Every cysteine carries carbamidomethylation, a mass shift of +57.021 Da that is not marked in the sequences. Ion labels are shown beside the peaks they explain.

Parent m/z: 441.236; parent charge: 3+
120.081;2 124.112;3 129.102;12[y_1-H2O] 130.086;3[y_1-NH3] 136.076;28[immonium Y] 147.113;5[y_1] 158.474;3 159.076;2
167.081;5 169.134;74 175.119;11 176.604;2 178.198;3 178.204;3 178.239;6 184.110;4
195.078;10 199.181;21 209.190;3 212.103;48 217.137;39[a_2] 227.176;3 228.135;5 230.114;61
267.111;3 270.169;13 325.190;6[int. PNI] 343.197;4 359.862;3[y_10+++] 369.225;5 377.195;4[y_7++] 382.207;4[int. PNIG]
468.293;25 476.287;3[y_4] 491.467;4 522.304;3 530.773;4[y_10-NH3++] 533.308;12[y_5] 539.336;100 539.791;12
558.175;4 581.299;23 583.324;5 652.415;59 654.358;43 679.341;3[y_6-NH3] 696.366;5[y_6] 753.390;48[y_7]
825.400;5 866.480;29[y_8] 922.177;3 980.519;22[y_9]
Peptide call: LMPNIGYGSNKK [confident, 99%]
Theoretical neutral mass: 1320.6860 Da
Bonds covered: 8 of 11
Termini: one end was not made by the enzyme

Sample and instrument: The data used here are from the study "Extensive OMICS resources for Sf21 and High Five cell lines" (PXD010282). The study covers Spodoptera frugiperda and Trichoplusia ni. Recorded for this sample: strain: High Five; material: cells; extract: tryptic peptides, high pH reversed-phase prefractionated; method: MaxQuant Andromeda peak list, HCD FTMS. Cleaved with trypsin. Fragment m/z values are singly charged equivalents where a charge could be assigned, and as recorded otherwise.